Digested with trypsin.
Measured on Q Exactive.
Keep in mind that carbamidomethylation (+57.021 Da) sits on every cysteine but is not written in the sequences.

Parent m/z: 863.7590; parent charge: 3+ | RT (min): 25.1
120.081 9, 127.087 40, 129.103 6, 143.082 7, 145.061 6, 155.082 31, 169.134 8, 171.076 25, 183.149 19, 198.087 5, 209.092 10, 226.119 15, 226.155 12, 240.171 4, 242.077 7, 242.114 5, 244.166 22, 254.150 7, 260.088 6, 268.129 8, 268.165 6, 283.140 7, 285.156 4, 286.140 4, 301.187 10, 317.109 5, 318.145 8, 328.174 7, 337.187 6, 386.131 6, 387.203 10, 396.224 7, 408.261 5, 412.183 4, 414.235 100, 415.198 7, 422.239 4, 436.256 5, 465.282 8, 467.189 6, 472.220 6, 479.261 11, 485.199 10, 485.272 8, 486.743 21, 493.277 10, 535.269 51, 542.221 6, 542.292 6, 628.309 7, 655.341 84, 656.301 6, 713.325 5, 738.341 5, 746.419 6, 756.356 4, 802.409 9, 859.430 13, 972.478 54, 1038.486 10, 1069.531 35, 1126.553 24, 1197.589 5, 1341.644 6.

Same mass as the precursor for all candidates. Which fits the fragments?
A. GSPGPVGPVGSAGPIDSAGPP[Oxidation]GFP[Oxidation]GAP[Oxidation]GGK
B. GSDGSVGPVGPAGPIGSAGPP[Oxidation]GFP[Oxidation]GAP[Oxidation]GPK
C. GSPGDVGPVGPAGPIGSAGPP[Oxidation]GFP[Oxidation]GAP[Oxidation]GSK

B, namely GSDGSVGPVGPAGPIGSAGPP[Oxidation]GFP[Oxidation]GAP[Oxidation]GPK. In terms of matched b and y ions, the counts are 2 for A, 21 for B and 2 for C.

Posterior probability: 90%
Interpreted peaks: 244.166 = y2 | 301.187 = y3 | 414.235 = y4 | 485.272 = y5 | 542.292 = y6 | 655.341 = y7 | 328.174 = y7++ | 802.409 = y8 | 859.430 = y9 | 972.478 = y10 | 486.743 = y10++ | 1069.531 = y11 | 535.269 = y11++ | 1126.553 = y12 | 1197.589 = y13 | 1341.644 = y15 | 145.061 = b2 | 260.088 = b3 | 317.109 = b4 | 756.356 = b9 | 1038.486 = b13 | 129.103 = y1-H2O | 226.155 = y2-H2O | 396.224 = y4-H2O | 242.077 = b3-H2O | 386.131 = b5-H2O | 485.199 = b6-H2O | 542.221 = b7-H2O | 738.341 = b9-H2O | 127.087 = GP-CO internal | 143.082 = P[Oxidation]G-CO internal | 155.082 = GP internal | 171.076 = P[Oxidation]G internal | 226.119 = GPA internal | 242.114 = P[Oxidation]GA internal | 254.150 = VGP internal | 268.129 = GPP[Oxidation] internal | 268.165 = GPI internal | 283.140 = GPAG internal | 318.145 = P[Oxidation]GF internal | 412.183 = P[Oxidation]GAP[Oxidation]G internal | 415.198 = PP[Oxidation]GF internal | 422.239 = PVGPA internal | 436.256 = PAGPI internal | 479.261 = PVGPAG internal | 493.277 = PAGPIG internal | 120.081 = F immonium